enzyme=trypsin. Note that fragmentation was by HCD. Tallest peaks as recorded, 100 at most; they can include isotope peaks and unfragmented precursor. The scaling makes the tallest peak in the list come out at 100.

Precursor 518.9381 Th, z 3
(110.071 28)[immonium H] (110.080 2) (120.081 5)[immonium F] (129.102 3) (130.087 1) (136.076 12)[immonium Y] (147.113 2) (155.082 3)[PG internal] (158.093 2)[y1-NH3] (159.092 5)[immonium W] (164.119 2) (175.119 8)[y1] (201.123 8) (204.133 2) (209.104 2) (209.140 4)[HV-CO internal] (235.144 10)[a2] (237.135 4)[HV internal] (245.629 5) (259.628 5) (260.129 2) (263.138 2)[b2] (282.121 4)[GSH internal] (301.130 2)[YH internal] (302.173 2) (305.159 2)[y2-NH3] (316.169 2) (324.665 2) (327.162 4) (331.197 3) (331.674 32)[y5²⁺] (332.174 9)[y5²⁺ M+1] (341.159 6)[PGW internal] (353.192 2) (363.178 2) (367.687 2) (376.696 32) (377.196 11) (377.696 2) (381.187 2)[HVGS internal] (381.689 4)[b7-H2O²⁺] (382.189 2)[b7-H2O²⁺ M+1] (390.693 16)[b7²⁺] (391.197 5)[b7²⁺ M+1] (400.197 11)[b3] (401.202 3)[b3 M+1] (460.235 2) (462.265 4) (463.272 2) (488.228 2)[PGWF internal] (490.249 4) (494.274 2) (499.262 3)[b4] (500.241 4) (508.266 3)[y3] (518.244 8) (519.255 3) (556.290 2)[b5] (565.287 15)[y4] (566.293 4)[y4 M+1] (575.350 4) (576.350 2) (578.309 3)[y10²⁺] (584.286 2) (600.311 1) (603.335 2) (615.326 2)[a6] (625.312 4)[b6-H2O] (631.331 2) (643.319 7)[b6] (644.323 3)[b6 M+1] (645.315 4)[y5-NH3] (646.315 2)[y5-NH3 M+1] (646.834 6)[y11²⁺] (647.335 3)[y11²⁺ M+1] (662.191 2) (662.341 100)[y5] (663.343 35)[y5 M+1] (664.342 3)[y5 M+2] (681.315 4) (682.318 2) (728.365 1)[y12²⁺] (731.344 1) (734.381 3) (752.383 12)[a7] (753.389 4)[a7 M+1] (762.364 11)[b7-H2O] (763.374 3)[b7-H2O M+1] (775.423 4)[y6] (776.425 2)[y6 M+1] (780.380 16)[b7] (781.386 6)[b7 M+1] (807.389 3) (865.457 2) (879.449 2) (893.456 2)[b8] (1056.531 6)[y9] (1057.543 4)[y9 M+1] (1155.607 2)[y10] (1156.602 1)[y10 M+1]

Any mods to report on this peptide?
Negative.

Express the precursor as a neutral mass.
Neutral mass = 3 × (m/z − 1.00728) = 1553.792 Da.

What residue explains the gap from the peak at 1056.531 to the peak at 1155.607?
gap=99.076; residue=valine (V); residue mass=99.068

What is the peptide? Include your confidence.
- VYHVGSHIPGWFR, confident

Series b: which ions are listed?
b2, b3, b4, b5, b6, b7 and b8.

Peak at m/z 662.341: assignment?
m/z: 662.341 | Ion: y5 | Description: the last 5 residues (PGWFR), charge 1+

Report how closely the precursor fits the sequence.
The calculated m/z equals 518.9370; accordingly, the error equals +2.1 ppm.

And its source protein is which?
Membrane-associated phosphatidylinositol transfer protein 1 (PITPNM1, O00562, Homo sapiens), residues 62 to 74; the same sequence is also encoded elsewhere (other genes: 1).